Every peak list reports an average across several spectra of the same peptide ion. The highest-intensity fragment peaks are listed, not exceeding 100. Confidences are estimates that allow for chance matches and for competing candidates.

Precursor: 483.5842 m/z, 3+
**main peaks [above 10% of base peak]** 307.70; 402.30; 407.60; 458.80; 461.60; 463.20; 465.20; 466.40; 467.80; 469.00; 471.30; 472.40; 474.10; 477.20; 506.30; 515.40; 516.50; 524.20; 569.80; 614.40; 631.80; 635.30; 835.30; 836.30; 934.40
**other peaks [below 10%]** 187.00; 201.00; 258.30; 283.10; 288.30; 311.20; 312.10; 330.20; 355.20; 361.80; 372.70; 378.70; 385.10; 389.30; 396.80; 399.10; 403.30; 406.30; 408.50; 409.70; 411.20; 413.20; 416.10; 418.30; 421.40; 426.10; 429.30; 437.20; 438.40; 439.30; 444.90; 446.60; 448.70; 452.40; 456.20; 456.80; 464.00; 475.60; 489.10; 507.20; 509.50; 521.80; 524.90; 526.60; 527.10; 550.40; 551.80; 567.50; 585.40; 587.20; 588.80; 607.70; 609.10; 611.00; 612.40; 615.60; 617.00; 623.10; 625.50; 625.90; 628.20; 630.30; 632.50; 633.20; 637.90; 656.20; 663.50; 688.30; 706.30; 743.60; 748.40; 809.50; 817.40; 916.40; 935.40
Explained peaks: y(2) (288.30); y(5)^2 (307.70); y(3) (402.30); y(3) iso1 (403.30); y(7)^2 (407.60); b(8)^2 (418.30); b(9)-H2O^2 (458.80); b(9)^2 (467.80); y(8)^2 (472.40); b(5) (506.30); b(5) iso1 (507.20); y(4) (515.40); y(4) iso1 (516.50); b(10)^2 (524.20); y(5) (614.40); y(5) iso1 (615.60); y(11)^2 (631.80); b(6) (635.30); b(7) (706.30); b(8)-H2O (817.40); b(8) (835.30); b(8) iso1 (836.30); b(9) (934.40); b(9) iso1 (935.40)
Leading candidate: ADYGVEAEVINLR
Confidence in the match: 0.99
Modified residues: none
Calculated mass: 1447.7307 Da
From protein: Pyruvate dehydrogenase E1 component subunit beta, mitochondrial (pdb1, Q09171)
Taxon: Schizosaccharomyces pombe
Stretches of unproven order: A1-D2, Y3-V5, L12-R13

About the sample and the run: In terms of species, the sample is from Schizosaccharomyces pombe. MS2 fragmentation method: CID. Fragment masses are of low resolution, good to about 0.5 m/z.